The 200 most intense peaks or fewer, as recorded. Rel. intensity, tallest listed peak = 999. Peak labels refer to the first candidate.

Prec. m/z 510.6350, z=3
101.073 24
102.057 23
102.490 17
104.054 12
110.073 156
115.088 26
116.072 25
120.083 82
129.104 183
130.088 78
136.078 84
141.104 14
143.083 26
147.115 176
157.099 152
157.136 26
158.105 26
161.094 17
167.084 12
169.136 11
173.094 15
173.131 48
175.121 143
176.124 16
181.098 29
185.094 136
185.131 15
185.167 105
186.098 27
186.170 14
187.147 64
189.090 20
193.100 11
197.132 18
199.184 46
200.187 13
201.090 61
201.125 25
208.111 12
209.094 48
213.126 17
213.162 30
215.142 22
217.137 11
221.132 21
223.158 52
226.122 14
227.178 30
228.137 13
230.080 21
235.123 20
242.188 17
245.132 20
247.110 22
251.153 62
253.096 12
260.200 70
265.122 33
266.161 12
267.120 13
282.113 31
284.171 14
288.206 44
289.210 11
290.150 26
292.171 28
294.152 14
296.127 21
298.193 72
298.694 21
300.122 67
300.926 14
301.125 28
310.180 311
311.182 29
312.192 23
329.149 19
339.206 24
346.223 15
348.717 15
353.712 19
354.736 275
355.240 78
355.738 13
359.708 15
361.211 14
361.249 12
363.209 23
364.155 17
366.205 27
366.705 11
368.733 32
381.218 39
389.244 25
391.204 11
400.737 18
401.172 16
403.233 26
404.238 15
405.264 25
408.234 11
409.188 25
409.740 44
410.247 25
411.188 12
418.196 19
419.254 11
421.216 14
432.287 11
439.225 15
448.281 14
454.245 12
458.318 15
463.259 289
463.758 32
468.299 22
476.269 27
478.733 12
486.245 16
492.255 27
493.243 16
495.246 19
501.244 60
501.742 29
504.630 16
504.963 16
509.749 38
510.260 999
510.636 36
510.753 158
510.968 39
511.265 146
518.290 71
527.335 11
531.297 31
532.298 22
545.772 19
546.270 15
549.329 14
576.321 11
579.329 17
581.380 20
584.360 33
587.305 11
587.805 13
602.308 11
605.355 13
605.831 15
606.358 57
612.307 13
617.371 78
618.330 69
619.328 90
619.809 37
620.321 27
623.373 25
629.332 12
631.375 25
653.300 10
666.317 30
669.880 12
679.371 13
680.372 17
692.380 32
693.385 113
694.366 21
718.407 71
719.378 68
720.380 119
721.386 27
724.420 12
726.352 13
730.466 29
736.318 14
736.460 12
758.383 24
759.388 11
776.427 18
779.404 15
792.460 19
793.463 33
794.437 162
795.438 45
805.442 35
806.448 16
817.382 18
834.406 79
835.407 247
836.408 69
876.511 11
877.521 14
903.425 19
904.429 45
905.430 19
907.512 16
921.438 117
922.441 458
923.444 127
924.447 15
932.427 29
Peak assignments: y1 (147.115) | y2 (260.200) | y3 (361.249) | y4 (448.281) | y5 (549.329) | y6 (606.358) | y7 (693.385) | y8 (794.437) | y9 (907.512) | y11^2 (576.321) | b2 (251.153) | b5 (623.373) | b5^2 (312.192) | b6 (736.460) | b6^2 (368.733) | b7^2 (419.254) | y1-H2O (129.104) | y1-NH3 (130.088) | y2-H2O (242.188) | y5-H2O^2 (266.161) | y8-H2O (776.427) | y12-H2O^2 (631.375) | a2 (223.158) | prec-H2O^3 (504.630) | prec^3 (510.636) | H immonium (110.073) | F immonium (120.083) | prec-H2O^3 13C (504.963) | prec^3 13C (510.968) | y8 13C (795.438)
Candidate peptides:
- HIKPFITSGTSTLK - 0.99
Modified residues: none | Monoisotopic mass: 1528.8613 Da | Mass error: +14.3 ppm | Matched intensity: 17% | Cleavages seen: 11 of 13 | Neutral mass: 1528.883 Da | Order not shown by the fragments: H1-I2, P4-F5

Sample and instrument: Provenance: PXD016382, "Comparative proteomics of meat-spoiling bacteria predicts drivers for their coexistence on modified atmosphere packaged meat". Sample conditions: material: bacterial cells; medium: meat simulation medium; time: exponential growth phase. Enzymatic digestion was performed using trypsin. Instrument = Q Exactive HF-X; fragmentation = HCD.